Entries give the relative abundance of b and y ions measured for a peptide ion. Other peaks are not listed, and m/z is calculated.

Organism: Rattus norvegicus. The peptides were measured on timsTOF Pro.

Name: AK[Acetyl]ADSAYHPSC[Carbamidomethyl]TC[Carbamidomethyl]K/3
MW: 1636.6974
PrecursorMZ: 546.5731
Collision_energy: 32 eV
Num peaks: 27
242.150 145 b(2)
307.143 219 y(2)
313.187 154 b(3)
376.657 105 y(6)^2
408.191 88 y(3)
428.214 42 b(4)
443.706 128 b(8)^2
445.186 116 y(7)^2
515.246 138 b(5)
526.718 154 y(8)^2
562.237 78 y(9)^2
568.222 81 y(4)
586.283 160 b(6)
605.753 138 y(10)^2
615.764 56 b(11)^2
655.254 217 y(5)
663.266 399 y(11)^2
698.785 711 y(12)^2
746.303 26 b(13)^2
749.346 89 b(7)
752.307 999 y(6)
783.837 79 y(13)^2
886.405 82 b(8)
889.365 328 y(7)
1052.429 70 y(8)
1123.466 73 y(9)
1210.498 10 y(10)

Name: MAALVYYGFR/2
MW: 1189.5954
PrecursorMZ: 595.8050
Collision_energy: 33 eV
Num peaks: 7
274.122 365 b(3)
387.206 135 b(4)
542.272 346 y(4)
705.336 634 y(5)
804.404 365 y(6)
917.488 999 y(7)
988.525 346 y(8)

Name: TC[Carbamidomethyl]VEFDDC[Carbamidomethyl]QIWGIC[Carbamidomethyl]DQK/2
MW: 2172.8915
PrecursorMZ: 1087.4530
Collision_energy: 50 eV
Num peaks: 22
262.086 638 b(2)
275.171 420 y(2)
390.198 701 y(3)
490.197 186 b(4)
550.229 903 y(4)
637.265 324 b(5)
663.313 500 y(5)
720.334 999 y(6)
752.292 250 b(6)
867.319 250 b(7)
906.414 749 y(7)
1019.498 292 y(8)
1027.350 361 b(8)
1147.556 255 y(9)
1155.408 223 b(9)
1268.492 388 b(10)
1307.587 197 y(10)
1422.614 271 y(11)
1454.572 330 b(11)
1537.641 324 y(12)
1624.677 138 b(13)
1684.709 122 y(13)

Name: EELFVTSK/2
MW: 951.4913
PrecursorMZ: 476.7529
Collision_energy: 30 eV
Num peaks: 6
234.145 608 y(2)
335.193 442 y(3)
434.261 833 y(4)
581.329 999 y(5)
694.413 558 y(6)
823.456 659 y(7)